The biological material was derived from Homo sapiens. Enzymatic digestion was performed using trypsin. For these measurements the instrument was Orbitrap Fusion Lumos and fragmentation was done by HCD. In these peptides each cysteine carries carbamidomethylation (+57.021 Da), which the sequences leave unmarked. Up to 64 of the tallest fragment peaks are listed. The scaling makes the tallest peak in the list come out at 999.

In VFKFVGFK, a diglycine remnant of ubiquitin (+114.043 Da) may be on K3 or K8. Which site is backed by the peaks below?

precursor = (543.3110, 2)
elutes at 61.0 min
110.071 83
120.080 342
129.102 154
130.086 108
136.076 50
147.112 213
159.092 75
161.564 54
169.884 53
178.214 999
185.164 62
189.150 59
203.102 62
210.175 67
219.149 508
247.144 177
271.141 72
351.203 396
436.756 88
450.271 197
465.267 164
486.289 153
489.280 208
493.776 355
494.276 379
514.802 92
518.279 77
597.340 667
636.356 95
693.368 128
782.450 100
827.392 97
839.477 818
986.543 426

So it is K3: VFK[GG]FVGFK. When tested against y1 at 147.112, y3 at 351.203 and y5 at 597.340, the placement at K3 holds and the placement at K8 does not.

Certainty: 99%
Peaks accounted for:
  120.08 immonium F
  129.10 y1-H2O
  130.09 y1-NH3
  147.11 y1
  219.15 a2
  247.14 b2
  351.20 y3
  450.27 y4
  489.28 b3
  493.78 y7 2+
  494.28 y7 2+ M+1
  597.34 y5
  636.36 b4
  839.48 y6
  986.54 y7